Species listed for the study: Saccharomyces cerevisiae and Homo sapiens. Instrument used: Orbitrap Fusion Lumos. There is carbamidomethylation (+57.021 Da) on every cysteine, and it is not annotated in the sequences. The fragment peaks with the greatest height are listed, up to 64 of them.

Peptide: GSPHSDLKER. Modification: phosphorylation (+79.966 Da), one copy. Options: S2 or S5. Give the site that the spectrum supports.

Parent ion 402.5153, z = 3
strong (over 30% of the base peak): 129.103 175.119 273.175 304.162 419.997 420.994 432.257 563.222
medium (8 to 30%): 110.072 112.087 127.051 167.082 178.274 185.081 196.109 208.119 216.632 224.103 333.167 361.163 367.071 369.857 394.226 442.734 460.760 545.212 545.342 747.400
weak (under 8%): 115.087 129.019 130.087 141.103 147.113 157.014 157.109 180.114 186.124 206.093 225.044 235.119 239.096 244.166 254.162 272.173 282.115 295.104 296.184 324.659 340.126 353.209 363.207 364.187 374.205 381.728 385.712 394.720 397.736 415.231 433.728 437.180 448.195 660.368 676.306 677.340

The observation of y6(2+) at 374.205, y7(2+) at 442.734 and y6 at 747.400 is consistent with S2 and inconsistent with S5. The modification is placed on S2, which gives GS[+79.9663]PHSDLKER.

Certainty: secure, 99%
Ions assigned: 273.175: y4(2+); 563.222: b6-98; 432.257: y3; 304.162: y2; 175.119: y1; 369.857: p-98(3+); 442.734: y7(2+); 110.072: immonium H; 747.400: y6; 224.103: b3-98; 361.163: b4-98; 208.119: y3-17(2+); 216.632: y3(2+); 545.342: y4; 112.087: immonium R-17; 127.051: b2-98; 374.205: y6(2+); 235.119: internal PH; 433.728: y7-18(2+); 437.180: internal PHSD; 660.368: y5; 448.195: b5-98; 676.306: b7-98; 415.231: y3-17; 157.109: y1-18; 340.126: internal HSD; 282.115: b6-98(2+)